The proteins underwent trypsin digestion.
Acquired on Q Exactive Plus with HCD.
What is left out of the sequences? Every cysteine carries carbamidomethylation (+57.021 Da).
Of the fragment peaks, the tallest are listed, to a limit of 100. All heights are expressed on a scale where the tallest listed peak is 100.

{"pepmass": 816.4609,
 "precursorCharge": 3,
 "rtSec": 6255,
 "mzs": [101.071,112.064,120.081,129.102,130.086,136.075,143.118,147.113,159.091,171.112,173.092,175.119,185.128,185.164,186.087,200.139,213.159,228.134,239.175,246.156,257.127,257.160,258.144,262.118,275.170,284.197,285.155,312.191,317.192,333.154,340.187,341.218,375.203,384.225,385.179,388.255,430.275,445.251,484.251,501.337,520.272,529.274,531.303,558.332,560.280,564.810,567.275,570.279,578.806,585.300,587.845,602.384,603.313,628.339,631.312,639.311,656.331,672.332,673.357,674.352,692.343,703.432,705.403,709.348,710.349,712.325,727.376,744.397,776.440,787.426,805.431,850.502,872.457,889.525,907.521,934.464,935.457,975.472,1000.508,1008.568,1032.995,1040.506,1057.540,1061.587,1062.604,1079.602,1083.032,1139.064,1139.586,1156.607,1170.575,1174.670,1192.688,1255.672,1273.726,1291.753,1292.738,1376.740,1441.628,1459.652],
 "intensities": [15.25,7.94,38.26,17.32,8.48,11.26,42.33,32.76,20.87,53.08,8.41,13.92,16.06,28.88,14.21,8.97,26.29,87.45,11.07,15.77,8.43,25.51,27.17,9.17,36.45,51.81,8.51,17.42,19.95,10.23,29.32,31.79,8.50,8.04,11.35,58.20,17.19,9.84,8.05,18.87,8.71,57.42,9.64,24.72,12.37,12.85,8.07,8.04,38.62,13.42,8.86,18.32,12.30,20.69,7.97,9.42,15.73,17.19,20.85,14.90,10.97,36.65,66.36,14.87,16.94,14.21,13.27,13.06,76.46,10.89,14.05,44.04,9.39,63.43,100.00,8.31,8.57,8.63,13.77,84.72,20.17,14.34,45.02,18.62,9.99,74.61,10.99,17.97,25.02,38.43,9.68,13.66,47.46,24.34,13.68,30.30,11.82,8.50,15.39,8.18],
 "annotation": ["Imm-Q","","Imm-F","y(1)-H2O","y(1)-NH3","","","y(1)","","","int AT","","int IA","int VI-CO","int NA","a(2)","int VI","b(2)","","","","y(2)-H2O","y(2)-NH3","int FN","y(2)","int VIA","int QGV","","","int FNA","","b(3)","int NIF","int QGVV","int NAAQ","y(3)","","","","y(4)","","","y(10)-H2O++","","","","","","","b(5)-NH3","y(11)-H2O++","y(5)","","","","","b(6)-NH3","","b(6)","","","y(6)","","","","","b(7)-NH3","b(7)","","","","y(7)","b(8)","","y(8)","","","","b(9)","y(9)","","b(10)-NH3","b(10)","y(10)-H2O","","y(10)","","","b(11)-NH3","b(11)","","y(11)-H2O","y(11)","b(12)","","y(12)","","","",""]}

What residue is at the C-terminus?
K (lysine).

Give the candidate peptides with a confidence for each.
#1 INIFNAAQQGVVIATGFTTIIQK 99%

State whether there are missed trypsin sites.
Missed cleavages: none.